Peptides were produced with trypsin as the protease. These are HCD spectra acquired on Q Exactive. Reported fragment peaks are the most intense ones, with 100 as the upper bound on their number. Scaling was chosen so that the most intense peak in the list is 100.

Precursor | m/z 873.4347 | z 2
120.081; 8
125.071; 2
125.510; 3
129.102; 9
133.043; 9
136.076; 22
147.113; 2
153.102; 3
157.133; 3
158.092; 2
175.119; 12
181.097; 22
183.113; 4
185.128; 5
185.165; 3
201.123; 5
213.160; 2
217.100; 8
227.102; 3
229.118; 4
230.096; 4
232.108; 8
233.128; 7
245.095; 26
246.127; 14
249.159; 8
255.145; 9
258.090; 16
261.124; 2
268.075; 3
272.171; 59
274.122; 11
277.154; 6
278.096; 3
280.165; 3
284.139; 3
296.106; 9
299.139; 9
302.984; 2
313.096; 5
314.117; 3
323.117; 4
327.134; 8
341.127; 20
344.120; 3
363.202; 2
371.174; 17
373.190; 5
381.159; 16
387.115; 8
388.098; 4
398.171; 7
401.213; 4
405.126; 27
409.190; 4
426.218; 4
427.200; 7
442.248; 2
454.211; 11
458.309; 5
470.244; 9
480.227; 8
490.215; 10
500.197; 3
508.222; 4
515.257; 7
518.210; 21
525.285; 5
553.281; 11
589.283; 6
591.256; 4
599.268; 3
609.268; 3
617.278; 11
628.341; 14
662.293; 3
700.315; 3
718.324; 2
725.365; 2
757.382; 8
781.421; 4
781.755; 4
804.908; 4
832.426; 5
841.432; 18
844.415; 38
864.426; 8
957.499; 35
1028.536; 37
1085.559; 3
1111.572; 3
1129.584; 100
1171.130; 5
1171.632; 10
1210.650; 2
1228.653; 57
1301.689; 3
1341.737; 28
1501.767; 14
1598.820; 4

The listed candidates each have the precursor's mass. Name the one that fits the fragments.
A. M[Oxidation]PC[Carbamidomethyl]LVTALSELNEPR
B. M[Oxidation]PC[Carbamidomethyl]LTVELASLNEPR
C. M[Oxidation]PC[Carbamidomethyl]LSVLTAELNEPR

It is A, M[Oxidation]PC[Carbamidomethyl]LVTALSELNEPR. The counts of b and y ions that match are 19 for A, 14 for B and 13 for C.

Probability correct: 0.99
Fragment annotation:
y(1)	175.119
y(2)	272.171
y(3)	401.213
y(4)	515.257
y(5)	628.341
y(6)	757.382
y(7)	844.415
y(8)	957.499
y(9)	1028.536
y(10)	1129.584
y(11)	1228.653
y(12)	1341.737
y(13)	1501.767
y(14)	1598.820
b(2)	245.095
b(3)	405.126
b(4)	518.210
b(5)	617.278
b(6)	718.324
y(1)-NH3	158.092
y(2)-NH3	255.145
y(8)-H2O^2	470.244
y(10)-H2O	1111.572
y(11)-H2O	1210.650
b(2)-CH4SO	181.097
b(3)-CH4SO	341.127
b(3)-H2O	387.115
b(4)-CH4SO	454.211
b(4)-H2O	500.197
b(5)-CH4SO	553.281
b(5)-H2O	599.268
b(6)-H2O	700.315
b(7)-CH4SO	725.365
a(2)	217.100
a(4)	490.215
a(5)	589.283
precursor-CH4SO^2	841.432
precursor-H2O^2	864.426
internal AL-CO	157.133
internal VT-H2O	183.113
internal AL	185.128
internal LV-CO	185.165
internal VT	201.123
internal LV	213.160
internal EP	227.102
internal PC[Carbamidomethyl]-CO	230.096
internal C[Carbamidomethyl]L-CO	246.127
internal PC[Carbamidomethyl]	258.090
internal C[Carbamidomethyl]L	274.122
internal PC[Carbamidomethyl]L	371.174
internal C[Carbamidomethyl]LV	373.190
imm C(cam)	133.043